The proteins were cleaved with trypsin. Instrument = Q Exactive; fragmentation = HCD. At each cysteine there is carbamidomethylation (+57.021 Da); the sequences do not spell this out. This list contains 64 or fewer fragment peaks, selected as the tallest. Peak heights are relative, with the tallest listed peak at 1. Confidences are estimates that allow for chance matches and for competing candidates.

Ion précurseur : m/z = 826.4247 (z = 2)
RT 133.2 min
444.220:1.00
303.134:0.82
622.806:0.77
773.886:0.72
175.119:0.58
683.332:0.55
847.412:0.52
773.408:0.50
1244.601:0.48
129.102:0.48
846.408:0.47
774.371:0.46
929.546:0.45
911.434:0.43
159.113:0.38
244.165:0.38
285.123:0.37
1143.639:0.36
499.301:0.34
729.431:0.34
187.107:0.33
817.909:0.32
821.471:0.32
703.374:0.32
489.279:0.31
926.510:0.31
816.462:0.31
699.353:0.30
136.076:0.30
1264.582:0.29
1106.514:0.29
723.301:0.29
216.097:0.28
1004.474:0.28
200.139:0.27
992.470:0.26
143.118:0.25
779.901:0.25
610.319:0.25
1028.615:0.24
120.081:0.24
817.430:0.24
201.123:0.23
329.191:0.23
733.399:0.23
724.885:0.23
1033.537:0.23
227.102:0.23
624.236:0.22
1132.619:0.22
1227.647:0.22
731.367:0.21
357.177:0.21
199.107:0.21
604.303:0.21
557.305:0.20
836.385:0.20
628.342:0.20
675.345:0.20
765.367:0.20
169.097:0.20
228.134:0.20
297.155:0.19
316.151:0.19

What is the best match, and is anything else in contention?
1) ADQGHDVLIVDNLSR, 99%

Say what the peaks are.
175.119 y1 | 929.546 y8 | 1143.639 y10 | 817.909 precursor-NH3²⁺ | 703.374 y6 | 489.279 y4 | 816.462 y7 | 723.301 b7 | 1028.615 y9 | 817.430 precursor-H2O²⁺ | 733.399 y13²⁺ | 724.885 y13-NH3²⁺ | 624.236 b6 | 604.303 y5 | 836.385 b8

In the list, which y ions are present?
y1, y4, y5, y6, y7, y8, y9, y10 and y13.

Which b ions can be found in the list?
b6, b7 and b8.